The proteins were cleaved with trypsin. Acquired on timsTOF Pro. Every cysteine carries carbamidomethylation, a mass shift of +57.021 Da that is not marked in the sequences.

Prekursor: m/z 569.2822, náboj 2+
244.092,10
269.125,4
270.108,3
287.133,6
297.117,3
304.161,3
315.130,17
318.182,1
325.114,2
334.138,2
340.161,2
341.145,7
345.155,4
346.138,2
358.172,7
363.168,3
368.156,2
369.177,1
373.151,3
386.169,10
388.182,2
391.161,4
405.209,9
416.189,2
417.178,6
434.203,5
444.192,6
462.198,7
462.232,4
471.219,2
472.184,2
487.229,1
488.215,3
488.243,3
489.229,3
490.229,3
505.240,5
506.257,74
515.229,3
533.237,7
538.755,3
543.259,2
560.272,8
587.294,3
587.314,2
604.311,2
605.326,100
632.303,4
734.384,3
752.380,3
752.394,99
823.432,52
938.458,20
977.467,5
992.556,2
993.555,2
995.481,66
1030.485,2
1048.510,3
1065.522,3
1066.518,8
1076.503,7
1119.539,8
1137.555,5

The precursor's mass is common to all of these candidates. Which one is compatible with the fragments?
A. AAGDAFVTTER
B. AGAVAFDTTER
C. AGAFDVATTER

A

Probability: 99%
Assigned peaks:
605.33 y5
752.39 y6
506.26 y4
995.48 y9
823.43 y7
938.46 y8
315.13 b4
244.09 int. AGD
386.17 b5
405.21 y3
1066.52 y10
560.27 p-H2O++
358.17 a5
533.24 b6
287.13 y2-NH3
505.24 a6
977.47 y9-H2O
1137.56 p
391.16 int. GDAF
632.30 b7
489.23 y4-NH3
297.12 b4-H2O
515.23 b6-H2O
304.16 y2
488.24 y4-H2O
1048.51 y10-H2O
734.38 y6-H2O
604.31 a7
388.18 y3-NH3
587.31 y5-H2O
368.16 b5-H2O
334.14 int. DAF
318.18 int. AFV